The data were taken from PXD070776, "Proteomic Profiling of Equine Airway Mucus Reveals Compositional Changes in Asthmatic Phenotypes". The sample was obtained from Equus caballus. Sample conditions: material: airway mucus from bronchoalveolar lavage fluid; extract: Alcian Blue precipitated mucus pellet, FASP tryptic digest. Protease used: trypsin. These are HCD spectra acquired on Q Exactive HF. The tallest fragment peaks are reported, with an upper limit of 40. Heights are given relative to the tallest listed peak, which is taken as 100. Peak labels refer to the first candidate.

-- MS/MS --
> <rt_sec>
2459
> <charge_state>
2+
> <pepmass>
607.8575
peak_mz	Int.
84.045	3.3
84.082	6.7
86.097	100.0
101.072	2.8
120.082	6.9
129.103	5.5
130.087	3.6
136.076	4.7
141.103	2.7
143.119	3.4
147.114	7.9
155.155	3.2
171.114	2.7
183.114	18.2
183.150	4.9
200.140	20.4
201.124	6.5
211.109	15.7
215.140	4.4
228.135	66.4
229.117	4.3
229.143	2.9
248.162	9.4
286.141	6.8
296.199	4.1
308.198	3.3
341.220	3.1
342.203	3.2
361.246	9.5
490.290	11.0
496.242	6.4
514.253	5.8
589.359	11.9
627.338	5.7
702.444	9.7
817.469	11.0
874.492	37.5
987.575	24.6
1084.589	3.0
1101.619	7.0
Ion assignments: y1 (147.114) | y2 (248.162) | y3 (361.246) | y4 (490.290) | y5 (589.359) | y6 (702.444) | y7 (817.469) | y8 (874.492) | y9 (987.575) | y10 (1101.619) | b2 (228.135) | b3 (341.220) | y1-H2O (129.103) | y1-NH3 (130.087) | y10-NH3 (1084.589) | b2-NH3 (211.109) | b5-NH3 (496.242) | a2 (200.140) | internal LG-CO (143.119) | internal LG (171.114) | internal LT (215.140) | internal LGD (286.141) | internal IVE (342.203) | imm. E-H2O (84.045) | imm. K-NH3 (84.082) | imm. L/I (86.097)
Putative peptide: LNLGDIVELTK [0.99]
Calculated mass: 1213.6918 Da | Precursor mass error: +7.1 ppm | Share of listed intensity explained: 84% | Bond coverage: 10 of 10 | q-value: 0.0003 | From protein: Proto-oncogene vav (VAV1, F6VK33) | Neutral mass: 1213.700 Da